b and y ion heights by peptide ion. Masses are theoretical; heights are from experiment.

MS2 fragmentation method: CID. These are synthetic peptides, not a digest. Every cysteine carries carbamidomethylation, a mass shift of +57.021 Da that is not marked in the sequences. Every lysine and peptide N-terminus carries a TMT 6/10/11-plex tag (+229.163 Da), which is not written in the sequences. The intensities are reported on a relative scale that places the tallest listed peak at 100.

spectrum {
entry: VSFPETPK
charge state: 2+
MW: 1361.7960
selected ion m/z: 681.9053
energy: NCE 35
Ion m/z  Abund (%)  annotation
329.239  26  b1
376.276  13  y1
416.271  30  b2
473.328  57  y2
474.274  8  y6++
517.790  3  y7++
563.339  62  b3
574.376  25  y3
660.392  24  b4
703.419  3  y4
789.434  25  b5
800.472  100  y5
890.482  25  b6
947.540  15  y6
1034.572  41  y7
}

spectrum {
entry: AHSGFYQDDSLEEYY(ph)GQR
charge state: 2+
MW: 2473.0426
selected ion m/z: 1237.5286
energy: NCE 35
Ion m/z  Abund (%)  annotation
360.199  2  y3
438.266  16  b2
525.298  10  b3
582.320  7  b4
603.229  6  y4
625.786  2  b9++
669.302  2  b10++
727.777  3  y11++
729.388  21  b5
766.292  22  y5
790.365  1  b12++
791.807  3  y12++
873.338  1  y13++
892.451  19  b6
895.335  9  y6
936.418  6  b14++
946.872  4  y14++
975.383  4  y15++
1018.899  5  y16++
1020.510  37  b7
1024.377  6  y7
1057.933  9  b15++
1086.443  4  b16++
1087.429  19  y17++
1135.537  100  b8
1137.461  27  y8
1150.473  15  b17++
1224.493  60  y9
1250.564  82  b9
1337.596  6  b10
1339.520  66  y10
1450.680  10  b11
1454.547  9  y11
1579.723  24  b12
1582.606  1  y12
1708.765  12  b13
1745.669  8  y13
1871.828  6  b14
1892.737  3  y14
1949.759  6  y15
}

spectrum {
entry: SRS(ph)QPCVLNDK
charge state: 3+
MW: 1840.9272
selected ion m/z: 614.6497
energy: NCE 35
Ion m/z  Abund (%)  annotation
188.642  1  y1++
237.155  8  b2++
246.155  3  y2++
317.202  6  b1
320.654  11  b3++
359.718  4  y4++
376.276  73  y1
384.684  16  b4++
409.253  4  y5++
433.210  16  b5++
473.303  15  b2
489.268  4  y6++
491.303  28  y2
513.225  41  b6++
537.794  33  y7++
562.760  60  b7++
601.824  100  y8++
605.346  98  y3
619.302  3  b8++
640.302  2  b3
676.323  33  b9++
685.323  32  y9++
718.430  65  y4
733.837  61  b10++
763.373  5  y10++
768.360  12  b4
817.498  19  y5
865.413  1  b5
977.529  4  y6
1074.582  43  y7
1124.512  2  b7
1202.640  6  y8
1351.639  1  b9
}

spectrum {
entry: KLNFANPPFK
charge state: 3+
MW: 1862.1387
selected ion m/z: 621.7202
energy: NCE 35
Ion m/z  Abund (%)  annotation
310.702  6  y3++
350.760  1  b2++
359.228  29  y4++
376.276  9  y1
407.781  7  b3++
481.315  14  b4++
516.834  28  b5++
523.344  7  y2
573.855  100  b6++
587.428  1  b1
700.512  2  b2
717.450  34  y4
744.442  1  b9++
814.555  2  b3
831.493  7  y5
902.530  2  y6
961.624  1  b4
1032.661  4  b5
1049.598  2  y7
1146.703  12  b6
}

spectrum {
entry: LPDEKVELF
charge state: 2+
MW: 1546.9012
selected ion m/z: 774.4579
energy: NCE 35
Ion m/z  Abund (%)  annotation
279.170  1  y2
343.254  41  b1
440.307  3  b2
497.295  4  y6++
507.281  2  y4
521.321  11  b5++
554.808  2  y7++
555.334  45  b3
570.855  12  b6++
603.334  7  y8++
635.376  100  b7++
684.377  8  b4
691.918  64  b8++
864.539  8  y5
993.582  41  y6
1041.635  5  b5
1108.609  2  y7
1205.661  72  y8
}

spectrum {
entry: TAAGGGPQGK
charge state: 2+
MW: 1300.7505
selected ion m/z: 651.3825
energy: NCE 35
Ion m/z  Abund (%)  annotation
331.218  39  b1
358.219  13  y5++
376.276  26  y1
402.255  52  b2
415.240  2  y7++
433.297  54  y2
473.292  65  b3
486.277  10  y9++
530.314  42  b4
561.356  20  y3
587.335  46  b5
644.357  45  b6
658.409  25  y4
715.430  37  y5
741.409  3  b7
772.451  42  y6
829.473  100  y7
869.468  34  b8
900.510  79  y8
926.489  17  b9
971.547  56  y9
}